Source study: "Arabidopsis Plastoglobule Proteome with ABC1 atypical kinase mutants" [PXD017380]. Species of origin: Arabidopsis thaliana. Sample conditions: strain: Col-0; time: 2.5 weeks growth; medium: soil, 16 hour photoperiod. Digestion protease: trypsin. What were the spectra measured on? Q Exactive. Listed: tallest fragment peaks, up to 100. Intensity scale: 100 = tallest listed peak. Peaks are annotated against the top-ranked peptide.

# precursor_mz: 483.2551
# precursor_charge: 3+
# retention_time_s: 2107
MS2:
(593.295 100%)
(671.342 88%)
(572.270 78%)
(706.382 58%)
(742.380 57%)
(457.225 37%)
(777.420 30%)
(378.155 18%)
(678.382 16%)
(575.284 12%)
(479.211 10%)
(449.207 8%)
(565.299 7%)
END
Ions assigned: y(4) = 572.270; y(5) +V = 671.342; y(6) +A = 742.380; b(5) = 593.295; b(6) +L = 706.382; b(7) +A = 777.420; b(5)-H2O = 575.284; a(5) = 565.299; a(6) = 678.382; AVDY internal = 449.207
First choice: KVYSDLAVDYFK - 0.90
Calculated mass: 1446.7395 Da
Intensity explained: 88%
Bonds covered: 4 of 11
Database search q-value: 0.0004
Measured neutral mass: 1446.743 Da
Order taken from the database: K1-D5, D9-K12